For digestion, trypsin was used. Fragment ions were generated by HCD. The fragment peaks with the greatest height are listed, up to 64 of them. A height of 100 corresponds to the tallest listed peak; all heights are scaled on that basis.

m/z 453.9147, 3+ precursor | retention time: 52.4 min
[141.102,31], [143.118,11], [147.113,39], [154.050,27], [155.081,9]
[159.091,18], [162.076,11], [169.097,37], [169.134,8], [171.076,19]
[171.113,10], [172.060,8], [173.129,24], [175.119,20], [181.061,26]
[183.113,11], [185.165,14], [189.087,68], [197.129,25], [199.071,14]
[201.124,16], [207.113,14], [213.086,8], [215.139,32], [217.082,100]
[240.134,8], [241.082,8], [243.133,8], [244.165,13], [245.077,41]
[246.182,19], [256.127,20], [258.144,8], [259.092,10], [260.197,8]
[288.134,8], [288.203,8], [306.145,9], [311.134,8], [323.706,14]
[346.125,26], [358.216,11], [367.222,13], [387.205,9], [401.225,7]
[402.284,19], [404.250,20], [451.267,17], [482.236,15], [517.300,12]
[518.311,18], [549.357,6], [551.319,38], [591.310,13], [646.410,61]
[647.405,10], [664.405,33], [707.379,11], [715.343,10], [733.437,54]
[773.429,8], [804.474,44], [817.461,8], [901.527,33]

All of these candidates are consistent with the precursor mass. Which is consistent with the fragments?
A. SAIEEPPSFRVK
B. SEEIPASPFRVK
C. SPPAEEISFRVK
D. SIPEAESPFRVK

SEEIPASPFRVK, option B.

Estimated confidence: 99%
Identified fragments: 147.113 -> y1+, 246.182 -> y2+, 402.284 -> y3+, 549.357 -> y4+, 646.410 -> y5+, 323.706 -> y5++, 733.437 -> y6+, 367.222 -> y6++, 804.474 -> y7+, 901.527 -> y8+, 451.267 -> y8++, 217.082 -> b2+, 346.125 -> b3+, 358.216 -> y6-H2O++, 199.071 -> b2-H2O+, 189.087 -> a2+, 141.102 -> int. PA-CO, 169.097 -> int. PA, 215.139 -> int. EI-CO, 241.082 -> int. EE-H2O, 243.133 -> int. EI, 256.127 -> int. PAS, 259.092 -> int. EE